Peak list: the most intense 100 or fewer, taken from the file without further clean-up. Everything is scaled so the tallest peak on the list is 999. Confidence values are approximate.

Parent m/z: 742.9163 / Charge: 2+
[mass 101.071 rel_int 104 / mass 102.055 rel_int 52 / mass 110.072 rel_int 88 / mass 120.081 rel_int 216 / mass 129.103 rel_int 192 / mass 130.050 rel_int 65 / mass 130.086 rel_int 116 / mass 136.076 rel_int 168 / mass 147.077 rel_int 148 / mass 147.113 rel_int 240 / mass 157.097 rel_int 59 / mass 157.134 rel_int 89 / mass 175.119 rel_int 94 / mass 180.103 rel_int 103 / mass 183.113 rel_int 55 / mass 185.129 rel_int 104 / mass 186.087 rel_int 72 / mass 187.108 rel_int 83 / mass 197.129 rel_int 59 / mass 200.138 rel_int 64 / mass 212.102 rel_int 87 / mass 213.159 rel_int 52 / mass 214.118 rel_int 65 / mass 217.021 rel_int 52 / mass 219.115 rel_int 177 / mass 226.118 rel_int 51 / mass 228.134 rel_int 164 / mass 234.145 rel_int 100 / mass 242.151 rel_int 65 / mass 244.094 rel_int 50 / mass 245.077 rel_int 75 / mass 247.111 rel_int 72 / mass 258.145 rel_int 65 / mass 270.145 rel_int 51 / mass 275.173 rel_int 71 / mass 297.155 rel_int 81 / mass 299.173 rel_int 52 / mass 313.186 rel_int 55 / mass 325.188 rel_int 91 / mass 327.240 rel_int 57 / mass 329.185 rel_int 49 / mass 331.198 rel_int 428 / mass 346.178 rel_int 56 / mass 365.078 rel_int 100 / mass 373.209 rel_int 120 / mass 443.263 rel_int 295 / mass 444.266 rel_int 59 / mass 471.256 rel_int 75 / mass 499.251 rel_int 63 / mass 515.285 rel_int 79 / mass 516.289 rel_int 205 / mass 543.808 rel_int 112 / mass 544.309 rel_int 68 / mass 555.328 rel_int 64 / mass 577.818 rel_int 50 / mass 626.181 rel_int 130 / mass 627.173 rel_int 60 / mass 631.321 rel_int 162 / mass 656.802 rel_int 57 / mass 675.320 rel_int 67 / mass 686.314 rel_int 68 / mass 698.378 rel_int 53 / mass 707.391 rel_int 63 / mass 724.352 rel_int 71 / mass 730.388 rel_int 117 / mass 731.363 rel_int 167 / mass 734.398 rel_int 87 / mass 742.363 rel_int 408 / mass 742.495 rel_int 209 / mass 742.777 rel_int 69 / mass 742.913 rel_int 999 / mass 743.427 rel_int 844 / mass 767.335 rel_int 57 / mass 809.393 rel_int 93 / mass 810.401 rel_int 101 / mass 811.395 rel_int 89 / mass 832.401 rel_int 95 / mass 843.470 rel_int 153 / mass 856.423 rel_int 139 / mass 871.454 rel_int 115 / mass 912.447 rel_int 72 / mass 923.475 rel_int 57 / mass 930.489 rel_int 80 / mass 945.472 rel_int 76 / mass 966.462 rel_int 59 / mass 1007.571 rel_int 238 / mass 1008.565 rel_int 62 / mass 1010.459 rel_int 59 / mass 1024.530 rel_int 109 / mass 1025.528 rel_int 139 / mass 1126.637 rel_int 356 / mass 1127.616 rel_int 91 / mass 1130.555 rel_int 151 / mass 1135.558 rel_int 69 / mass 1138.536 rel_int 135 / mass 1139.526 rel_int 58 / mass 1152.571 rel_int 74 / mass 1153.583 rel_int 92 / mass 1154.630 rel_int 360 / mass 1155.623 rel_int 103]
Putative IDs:
- ALVDRPALGNFPSK - very high, 99%
PTMs: none; Explained intensity: 34%; Cleavages seen: 8 of 13; Neutral mass: 1483.818 Da; Stretches of unproven order: V3-D4, P6-N10
Peak identities:
- F immonium, 120.081
- y1-H2O, 129.103
- y1-NH3, 130.086
- y1, 147.113
- a2, 157.134
- b2, 185.129
- y2, 234.145
- internal ALG, 242.151
- y3-H2O, 313.186
- y3, 331.198
- y10(2+), 543.808
- y10(2+) iso1, 544.309
- b5, 555.328
- b11(2+), 577.818
- y6-H2O, 631.321
- y13(2+), 707.391
- precursor-NH3(2+), 734.398
- precursor(2+), 742.913
- b10, 1007.571
- b10 iso1, 1008.565
- a11, 1126.637
- b11, 1154.630

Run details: The digest was prepared with trypsin. Fragmentation used: HCD.